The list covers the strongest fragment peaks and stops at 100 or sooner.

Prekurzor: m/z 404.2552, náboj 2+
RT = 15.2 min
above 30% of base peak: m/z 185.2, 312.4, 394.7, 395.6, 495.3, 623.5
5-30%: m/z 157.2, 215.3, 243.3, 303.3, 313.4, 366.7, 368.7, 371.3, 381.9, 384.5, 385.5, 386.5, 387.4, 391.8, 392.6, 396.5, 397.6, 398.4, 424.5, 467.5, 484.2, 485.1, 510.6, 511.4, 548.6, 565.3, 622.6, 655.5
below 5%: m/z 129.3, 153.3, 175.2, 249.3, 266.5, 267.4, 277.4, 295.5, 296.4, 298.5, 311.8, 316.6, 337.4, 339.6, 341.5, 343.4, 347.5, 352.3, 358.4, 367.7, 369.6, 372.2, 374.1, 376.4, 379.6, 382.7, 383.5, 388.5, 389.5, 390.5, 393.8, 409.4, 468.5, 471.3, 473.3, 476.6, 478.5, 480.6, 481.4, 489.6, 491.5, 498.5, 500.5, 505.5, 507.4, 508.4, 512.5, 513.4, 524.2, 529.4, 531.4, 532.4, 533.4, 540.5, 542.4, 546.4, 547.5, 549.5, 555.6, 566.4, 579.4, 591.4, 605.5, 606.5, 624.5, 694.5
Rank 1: ALQASALK[+6.0201] - 0.99
PTMs: a heavy SILAC label on K8
Molecular formula: C29[13C]6H64N10O11
Error: +0.1 ppm
Explained intensity: 41%
Bonds covered: 7 of 7
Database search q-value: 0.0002
Protein match: Fructose-bisphosphate aldolase A (ALDOA, P04075)
Location: 305-312
Measured neutral mass: 806.496 Da
Ion assignments:
| m/z | ion |
|---|---|
| 623.5 | y6 |
| 395.6 | precursor-H2O++ |
| 495.3 | y5 |
| 312.4 | y6++ |
| 185.2 | b2 |
| 157.2 | a2 |
| 368.7 | y7++ |
| 424.5 | y4 |
| 655.5 | b7 |
| 153.3 | y1 |
| 471.3 | b5 |
| 337.4 | y3 |
| 542.4 | b6 |
| 624.5 | y6 iso1 |

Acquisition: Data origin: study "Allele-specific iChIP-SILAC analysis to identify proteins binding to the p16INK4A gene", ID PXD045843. Species sampled: Homo sapiens. Recorded for this sample: strain: HCT116; material: cells; treatment: anti-FLAG immunoprecipitation (iChIP of p16INK4A locus). The proteins were cleaved with trypsin. Instrument: LTQ Orbitrap Velos (fragmentation by CID). Low-resolution MS/MS; allow 0.5 m/z on fragment masses.